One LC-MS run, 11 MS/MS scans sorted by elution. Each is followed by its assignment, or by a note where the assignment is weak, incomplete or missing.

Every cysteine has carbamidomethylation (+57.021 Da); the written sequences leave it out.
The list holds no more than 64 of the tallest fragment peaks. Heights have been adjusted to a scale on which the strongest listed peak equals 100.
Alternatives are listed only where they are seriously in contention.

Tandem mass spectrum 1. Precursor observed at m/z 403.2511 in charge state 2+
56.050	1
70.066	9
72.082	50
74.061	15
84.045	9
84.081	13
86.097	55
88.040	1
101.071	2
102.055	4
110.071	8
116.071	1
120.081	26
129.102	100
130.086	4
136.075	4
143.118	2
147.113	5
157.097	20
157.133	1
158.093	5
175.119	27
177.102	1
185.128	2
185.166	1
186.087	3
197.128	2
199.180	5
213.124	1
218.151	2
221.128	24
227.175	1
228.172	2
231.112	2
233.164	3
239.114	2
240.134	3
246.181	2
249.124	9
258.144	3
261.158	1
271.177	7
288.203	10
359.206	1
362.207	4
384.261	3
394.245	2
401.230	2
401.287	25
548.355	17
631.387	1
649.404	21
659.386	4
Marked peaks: a2 (129.102), imm(L/I) (86.097), imm(V) (72.082), y1 (175.119), imm(F) (120.081), y3 (401.287), internal TF-CO (221.128), y5 (649.404), b2 (157.097), y4 (548.355), imm(T) (74.061), y2 (288.203), internal TF (249.124), y2-NH3 (271.177), y1-NH3 (158.093), internal LL-CO (199.180), internal TFL (362.207), b3-H2O (240.134), b3 (258.144), y3-NH3 (384.261), internal FL-CO (233.164), internal TF-H2O (231.112), p-H2O²⁺ (394.245), internal FL (261.158), b6 (631.387), internal LL (227.175)
What it could be: {"GVTFLLR": 0.70}

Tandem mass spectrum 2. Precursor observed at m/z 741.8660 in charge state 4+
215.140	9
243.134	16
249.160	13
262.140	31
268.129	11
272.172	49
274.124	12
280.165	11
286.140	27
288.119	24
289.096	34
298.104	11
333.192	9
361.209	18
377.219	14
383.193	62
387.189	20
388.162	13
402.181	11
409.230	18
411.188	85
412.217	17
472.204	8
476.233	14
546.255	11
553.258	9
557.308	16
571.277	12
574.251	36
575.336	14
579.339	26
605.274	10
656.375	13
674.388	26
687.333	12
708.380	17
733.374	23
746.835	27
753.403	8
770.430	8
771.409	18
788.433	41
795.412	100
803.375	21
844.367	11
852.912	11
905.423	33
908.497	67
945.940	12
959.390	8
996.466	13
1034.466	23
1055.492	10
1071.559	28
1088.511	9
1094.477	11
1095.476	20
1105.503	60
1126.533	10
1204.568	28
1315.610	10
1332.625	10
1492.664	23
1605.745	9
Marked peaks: none
What it could be: none found

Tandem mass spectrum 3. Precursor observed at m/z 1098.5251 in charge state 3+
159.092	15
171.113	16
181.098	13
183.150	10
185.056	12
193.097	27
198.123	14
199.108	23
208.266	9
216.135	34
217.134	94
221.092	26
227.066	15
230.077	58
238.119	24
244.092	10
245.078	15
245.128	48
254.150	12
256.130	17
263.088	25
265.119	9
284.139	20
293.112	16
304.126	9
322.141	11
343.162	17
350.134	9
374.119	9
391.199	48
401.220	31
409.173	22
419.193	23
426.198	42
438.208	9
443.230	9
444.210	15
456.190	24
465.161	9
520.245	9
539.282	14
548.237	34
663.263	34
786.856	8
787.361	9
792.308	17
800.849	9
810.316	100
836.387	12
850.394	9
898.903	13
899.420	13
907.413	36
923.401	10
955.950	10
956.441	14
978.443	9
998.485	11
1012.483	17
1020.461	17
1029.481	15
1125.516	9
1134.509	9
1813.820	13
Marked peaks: y21²⁺ (1134.509), y21-H2O²⁺ (1125.516)
What it could be: {"MPLPVQVFNLQQQASCVSGSGGAESQDRM(+15.99)R": 0.35}

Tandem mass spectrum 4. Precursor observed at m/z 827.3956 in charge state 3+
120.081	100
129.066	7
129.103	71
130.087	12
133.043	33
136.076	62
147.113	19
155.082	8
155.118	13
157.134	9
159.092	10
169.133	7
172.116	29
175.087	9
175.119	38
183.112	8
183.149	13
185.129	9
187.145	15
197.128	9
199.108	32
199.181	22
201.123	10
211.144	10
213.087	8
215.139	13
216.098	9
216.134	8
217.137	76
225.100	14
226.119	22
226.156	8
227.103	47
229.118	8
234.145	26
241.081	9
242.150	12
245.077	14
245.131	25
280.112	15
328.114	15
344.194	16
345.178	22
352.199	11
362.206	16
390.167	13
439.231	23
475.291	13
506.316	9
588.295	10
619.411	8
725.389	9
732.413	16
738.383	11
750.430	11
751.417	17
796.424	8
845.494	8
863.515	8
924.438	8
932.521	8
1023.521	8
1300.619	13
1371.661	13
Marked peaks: imm(F) (120.081), a2 (217.137), imm(Y) (136.076), y1 (175.119), b2 (245.131), internal DPD (328.114), y12 (1371.661), y11 (1300.619), y6 (738.383), y8 (924.438), y9 (1023.521)
What it could be: {"MIATDPDDIHAYNVADFESLSR": 0.75}

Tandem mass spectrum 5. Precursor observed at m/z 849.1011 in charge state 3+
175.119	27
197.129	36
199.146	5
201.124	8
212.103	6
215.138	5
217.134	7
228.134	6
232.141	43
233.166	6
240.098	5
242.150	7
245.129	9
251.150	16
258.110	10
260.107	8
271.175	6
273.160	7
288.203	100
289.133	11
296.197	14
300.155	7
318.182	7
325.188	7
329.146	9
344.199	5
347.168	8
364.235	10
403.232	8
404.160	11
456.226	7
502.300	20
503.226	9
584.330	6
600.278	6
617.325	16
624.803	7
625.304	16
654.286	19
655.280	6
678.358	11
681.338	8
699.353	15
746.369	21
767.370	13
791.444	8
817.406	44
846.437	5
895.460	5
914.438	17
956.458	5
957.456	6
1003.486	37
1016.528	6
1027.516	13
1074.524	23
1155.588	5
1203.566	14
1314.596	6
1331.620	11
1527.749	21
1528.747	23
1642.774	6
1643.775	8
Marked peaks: none
What it could be: no peptide assigned

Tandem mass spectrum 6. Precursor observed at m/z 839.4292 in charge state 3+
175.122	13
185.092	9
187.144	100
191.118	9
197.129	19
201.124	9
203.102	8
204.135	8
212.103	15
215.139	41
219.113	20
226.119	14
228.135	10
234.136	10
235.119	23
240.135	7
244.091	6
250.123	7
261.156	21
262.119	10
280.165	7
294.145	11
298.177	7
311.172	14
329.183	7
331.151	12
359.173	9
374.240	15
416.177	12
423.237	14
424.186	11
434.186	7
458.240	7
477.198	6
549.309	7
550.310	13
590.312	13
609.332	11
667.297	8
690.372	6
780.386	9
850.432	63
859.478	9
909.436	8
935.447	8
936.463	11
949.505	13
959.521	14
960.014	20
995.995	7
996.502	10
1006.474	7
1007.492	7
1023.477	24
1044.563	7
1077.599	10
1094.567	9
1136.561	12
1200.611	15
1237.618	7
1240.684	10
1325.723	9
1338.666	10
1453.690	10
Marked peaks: none
What it could be: unidentified
Some peaks fit a peptide that may have been co-isolated: TLNPVFNEQFTFKVPYSELGGK [z=3] - y2 (204.135), b2 (215.139), y3 (261.156), b3 (329.183), y4 (374.240), y6 (590.312), y8 (850.432), y9 (949.505), y10 (1077.599)

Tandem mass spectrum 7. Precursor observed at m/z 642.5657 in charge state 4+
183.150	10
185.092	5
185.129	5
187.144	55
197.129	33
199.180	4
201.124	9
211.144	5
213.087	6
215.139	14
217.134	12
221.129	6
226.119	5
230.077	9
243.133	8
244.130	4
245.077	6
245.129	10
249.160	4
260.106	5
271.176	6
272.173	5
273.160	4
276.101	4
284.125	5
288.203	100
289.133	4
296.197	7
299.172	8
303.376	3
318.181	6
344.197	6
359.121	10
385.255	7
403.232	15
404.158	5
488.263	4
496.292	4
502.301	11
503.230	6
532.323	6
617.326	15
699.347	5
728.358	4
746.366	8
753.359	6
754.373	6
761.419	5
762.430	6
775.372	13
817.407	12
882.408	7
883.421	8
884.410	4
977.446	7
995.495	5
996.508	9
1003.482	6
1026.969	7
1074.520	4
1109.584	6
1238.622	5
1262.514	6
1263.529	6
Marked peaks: none
What it could be: no reliable match

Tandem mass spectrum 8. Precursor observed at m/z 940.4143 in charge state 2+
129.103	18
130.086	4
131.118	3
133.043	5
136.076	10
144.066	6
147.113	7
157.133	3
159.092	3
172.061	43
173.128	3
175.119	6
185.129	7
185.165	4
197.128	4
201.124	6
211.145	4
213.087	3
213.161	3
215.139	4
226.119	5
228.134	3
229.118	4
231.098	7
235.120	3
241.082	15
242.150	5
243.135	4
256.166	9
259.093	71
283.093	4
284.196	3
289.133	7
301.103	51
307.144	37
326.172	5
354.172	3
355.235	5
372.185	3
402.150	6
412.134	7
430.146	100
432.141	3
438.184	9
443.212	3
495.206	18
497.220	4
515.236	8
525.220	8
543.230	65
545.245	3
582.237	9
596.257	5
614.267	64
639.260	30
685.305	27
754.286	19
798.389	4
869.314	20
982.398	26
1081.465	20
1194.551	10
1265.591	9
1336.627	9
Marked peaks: none
What it could be: no confident match

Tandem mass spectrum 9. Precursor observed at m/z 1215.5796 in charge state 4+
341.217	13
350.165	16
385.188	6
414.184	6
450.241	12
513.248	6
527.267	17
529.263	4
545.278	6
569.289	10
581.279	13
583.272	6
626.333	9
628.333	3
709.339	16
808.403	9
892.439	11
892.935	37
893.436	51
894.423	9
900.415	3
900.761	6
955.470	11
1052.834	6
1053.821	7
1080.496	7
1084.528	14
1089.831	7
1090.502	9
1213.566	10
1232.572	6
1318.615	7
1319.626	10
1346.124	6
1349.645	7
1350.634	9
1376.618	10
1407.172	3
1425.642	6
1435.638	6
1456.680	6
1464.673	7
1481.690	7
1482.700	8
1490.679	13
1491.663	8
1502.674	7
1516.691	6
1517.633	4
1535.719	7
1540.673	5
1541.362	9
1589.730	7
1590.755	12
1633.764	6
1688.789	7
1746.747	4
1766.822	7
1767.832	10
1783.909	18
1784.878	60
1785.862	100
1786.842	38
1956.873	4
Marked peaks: none
What it could be: no peptide assigned

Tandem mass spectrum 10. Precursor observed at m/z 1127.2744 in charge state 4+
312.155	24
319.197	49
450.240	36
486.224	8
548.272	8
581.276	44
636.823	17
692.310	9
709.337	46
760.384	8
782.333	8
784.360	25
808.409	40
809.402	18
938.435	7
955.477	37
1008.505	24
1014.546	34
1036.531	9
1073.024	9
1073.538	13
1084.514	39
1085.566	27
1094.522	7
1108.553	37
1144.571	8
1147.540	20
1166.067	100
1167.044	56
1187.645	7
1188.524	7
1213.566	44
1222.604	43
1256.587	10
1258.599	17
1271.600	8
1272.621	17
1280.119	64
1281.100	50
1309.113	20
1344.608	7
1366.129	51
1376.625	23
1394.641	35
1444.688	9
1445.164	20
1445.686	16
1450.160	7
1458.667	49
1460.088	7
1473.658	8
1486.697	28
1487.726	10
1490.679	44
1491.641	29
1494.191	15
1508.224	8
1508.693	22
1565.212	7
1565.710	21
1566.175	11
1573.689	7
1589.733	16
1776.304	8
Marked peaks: none
What it could be: no confident match

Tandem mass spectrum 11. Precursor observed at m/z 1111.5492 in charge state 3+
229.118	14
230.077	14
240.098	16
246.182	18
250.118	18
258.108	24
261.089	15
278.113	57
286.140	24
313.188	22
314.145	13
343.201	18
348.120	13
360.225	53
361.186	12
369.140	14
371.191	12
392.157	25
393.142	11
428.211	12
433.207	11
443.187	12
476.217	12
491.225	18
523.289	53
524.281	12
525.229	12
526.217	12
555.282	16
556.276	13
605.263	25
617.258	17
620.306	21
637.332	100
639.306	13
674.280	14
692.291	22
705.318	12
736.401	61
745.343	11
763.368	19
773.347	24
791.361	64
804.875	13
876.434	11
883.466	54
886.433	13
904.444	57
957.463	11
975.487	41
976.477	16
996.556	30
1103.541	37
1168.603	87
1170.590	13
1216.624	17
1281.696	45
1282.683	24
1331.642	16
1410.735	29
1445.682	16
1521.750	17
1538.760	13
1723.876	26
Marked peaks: none
What it could be: no reliable match

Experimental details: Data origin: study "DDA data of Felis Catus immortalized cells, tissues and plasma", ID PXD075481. The origin of the sample is Felis catus. Recorded for this sample: material: brain tissue; health: healthy. Protease: trypsin. Measured on Q Exactive HF (HCD).